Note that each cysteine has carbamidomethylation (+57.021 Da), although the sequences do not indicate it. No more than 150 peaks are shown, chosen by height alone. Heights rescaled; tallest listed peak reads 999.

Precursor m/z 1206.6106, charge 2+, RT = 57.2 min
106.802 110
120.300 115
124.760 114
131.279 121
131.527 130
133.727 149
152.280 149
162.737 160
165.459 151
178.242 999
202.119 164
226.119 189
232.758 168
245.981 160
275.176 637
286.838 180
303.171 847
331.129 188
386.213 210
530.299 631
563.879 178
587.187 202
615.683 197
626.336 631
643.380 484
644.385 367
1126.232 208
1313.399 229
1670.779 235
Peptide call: [+26.0157]-YLINLVNSNATVDDIDHLSNR - tentative
Precursor neutral mass: 2411.207 Da
Annotation: 275.176 (a2), 303.171 (b2), 530.299 (b4), 626.336 (y5), 643.380 (b5), 644.385 (b5 iso1), 1670.779 (y15)

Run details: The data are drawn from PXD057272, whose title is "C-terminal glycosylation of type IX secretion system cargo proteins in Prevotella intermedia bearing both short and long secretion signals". The sample is from Prevotella intermedia ATCC 25611 = DSM 20706. The sample: strain: ATCC 25611; medium: brain-heart infusion and tryptic soy broth with hemin, vitamin K and cysteine; time: 24 h growth. Peptides were generated by digestion with trypsin. The instrument was Orbitrap Fusion Lumos.